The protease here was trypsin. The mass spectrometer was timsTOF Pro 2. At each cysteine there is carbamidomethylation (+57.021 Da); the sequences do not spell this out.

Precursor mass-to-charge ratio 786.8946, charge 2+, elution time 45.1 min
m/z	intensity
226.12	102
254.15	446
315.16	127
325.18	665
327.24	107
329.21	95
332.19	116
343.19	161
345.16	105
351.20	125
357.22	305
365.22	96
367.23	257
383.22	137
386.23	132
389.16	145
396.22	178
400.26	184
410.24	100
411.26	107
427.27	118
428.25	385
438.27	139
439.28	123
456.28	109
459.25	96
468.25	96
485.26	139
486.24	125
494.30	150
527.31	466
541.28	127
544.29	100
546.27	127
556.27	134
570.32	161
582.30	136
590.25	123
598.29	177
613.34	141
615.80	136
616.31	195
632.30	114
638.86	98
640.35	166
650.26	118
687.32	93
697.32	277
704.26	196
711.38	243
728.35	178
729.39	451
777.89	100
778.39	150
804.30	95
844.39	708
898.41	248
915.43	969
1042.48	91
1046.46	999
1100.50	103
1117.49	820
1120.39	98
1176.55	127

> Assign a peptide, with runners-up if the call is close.
  VATAIAMAFDNAALHG [very high]

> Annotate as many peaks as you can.
  1046.46 y10
  915.43 y9
  1117.49 y11
  844.39 y8
  325.18 b4-H2O
  527.31 b6
  729.39 b8
  254.15 b3-H2O
  697.32 y7
  898.41 y9-NH3
  711.38 b8-H2O
  616.31 y12++ 13C
  728.35 y15-H2O++
  640.35 b7-H2O
  343.19 b4
  778.39 precursor-H2O++ 13C
  438.27 b5-H2O
  582.30 y6
  615.80 y12++
  1176.55 b12
  456.28 b5
  777.89 precursor-H2O++